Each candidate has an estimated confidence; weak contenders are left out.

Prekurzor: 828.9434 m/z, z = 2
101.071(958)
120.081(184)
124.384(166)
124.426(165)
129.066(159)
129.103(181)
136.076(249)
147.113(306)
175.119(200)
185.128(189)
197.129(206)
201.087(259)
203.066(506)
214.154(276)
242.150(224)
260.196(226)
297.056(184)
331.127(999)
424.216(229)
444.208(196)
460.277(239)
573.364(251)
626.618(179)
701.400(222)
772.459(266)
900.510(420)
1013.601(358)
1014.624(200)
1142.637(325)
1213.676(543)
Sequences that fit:
#1 SDQIAELQAQIAELK | very strong
Monoisotopic mass: 1655.8730 Da
Intensity explained: 74%
Bond coverage: 11 of 14
Peptide ends: one end was not made by the enzyme
Residues whose order the peaks leave open: S1-D2, A9-Q10, A12-E13
Fragment ions: [(101.071, "imm. Q"), (129.103, "y1-18"), (147.113, "y1"), (185.128, "int IA"), (201.087, "int AE"), (203.066, "b2"), (214.154, "int QI-28"), (242.150, "int QI"), (260.196, "y2"), (331.127, "b3"), (444.208, "b4"), (460.277, "y4"), (573.364, "y5"), (772.459, "y7"), (900.510, "y8"), (1013.601, "y9"), (1142.637, "y10"), (1213.676, "y11")]

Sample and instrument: Proteins were digested with trypsin. Setup: Orbitrap Exploris 240, HCD.